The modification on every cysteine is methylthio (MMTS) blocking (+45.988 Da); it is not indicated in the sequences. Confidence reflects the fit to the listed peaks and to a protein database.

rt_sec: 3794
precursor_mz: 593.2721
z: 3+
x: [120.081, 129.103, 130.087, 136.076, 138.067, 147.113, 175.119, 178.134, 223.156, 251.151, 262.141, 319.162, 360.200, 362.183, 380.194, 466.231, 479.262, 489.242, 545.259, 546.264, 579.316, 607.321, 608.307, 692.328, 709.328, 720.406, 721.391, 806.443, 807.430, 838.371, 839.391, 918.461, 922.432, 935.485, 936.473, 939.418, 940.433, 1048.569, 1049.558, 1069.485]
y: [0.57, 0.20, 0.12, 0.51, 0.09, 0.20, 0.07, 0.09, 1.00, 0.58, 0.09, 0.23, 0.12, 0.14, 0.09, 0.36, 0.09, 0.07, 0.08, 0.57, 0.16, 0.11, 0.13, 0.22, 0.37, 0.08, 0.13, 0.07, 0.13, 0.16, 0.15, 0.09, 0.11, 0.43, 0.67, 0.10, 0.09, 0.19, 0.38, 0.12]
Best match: KGETEFFTEYGEANR (99%)
Modifications: none; Chemical formula: C78H112N20O28; Backbone bonds with an ion: 9 of 14; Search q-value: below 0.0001; Observed mass: 1776.794 Da; Order not shown by the fragments: K1-E5, A13-N14
Explained peaks: imm F (120.08), imm Y (136.08), y1 (175.12), y3 (360.20), y4 (489.24), b5 (545.26), y5 (546.26), b6 (692.33), y6 (709.33), y7 (838.37), b7 (839.39), b8-H2O (922.43), y8 (939.42), b9 (1069.49)

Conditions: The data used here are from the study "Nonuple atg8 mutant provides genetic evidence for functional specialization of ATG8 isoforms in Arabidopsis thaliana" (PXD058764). Organism of origin: Arabidopsis thaliana. Conditions of this sample: strain: Col-0; material: seedlings, 7-day-old; extract: streptavidin pull-down of biotinylated proteins, on-bead trypsin digest. The peptides result from digestion with trypsin. The spectra come from Orbitrap Exploris 480, and fragmentation was by HCD.